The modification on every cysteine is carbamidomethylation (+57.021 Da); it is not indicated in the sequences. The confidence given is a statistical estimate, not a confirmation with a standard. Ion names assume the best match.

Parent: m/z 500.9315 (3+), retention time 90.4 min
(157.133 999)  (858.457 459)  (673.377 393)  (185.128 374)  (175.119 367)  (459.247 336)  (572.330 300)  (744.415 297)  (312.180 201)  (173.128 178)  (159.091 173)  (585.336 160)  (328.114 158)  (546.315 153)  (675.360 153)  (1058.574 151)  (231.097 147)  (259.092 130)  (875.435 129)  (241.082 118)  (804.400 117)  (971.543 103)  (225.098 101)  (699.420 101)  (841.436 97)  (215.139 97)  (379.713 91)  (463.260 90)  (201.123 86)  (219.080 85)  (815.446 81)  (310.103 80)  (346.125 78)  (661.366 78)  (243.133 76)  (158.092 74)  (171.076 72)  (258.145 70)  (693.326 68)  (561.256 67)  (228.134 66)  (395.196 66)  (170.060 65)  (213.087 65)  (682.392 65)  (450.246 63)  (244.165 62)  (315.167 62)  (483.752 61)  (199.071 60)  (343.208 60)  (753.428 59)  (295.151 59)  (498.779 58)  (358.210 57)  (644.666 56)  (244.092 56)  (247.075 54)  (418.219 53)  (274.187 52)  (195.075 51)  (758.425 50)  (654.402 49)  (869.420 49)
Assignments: 175.119: y1+ +R; 312.180: y2+ +H; 459.247: y3+ +F; 572.330: y4+ +L; 673.377: y5+ +T; 744.415: y6+ +A; 858.457: y7+ +N; 971.543: y8+ +L; 1058.574: y9+ +S; 185.128: b2+ +AL; 158.092: y1-NH3+; 295.151: y2-NH3+; 841.436: y7-NH3+; 157.133: a2+; 173.128: SL-CO internal; 201.123: SL internal; 215.139: TL internal; 228.134: LN internal; 231.097: EE-CO internal; 241.082: EE-H2O internal; 243.133: LE internal; 259.092: EE internal; 315.167: SLN internal; 328.114: EES-H2O internal; 346.125: EES internal
Potential peptides:
#1 ALEESLNATLFHR, 0.99
Elemental formula: C66H105N19O21
Explained intensity: 64%
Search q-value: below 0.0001
Protein's organism: Ruegeria pomeroyi
Residues the ladder does not order: A1-L2

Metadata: Organisms in this study: Alteromonas macleodii and Ruegeria pomeroyi DSS-3. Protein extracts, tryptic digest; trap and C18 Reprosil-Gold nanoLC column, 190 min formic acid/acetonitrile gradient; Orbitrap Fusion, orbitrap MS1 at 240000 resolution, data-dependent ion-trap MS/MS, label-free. The sample: strain: DSS-3; material: cells; medium: glucose + acetate. Proteins were proteolysed with trypsin. The instrument was Orbitrap Fusion.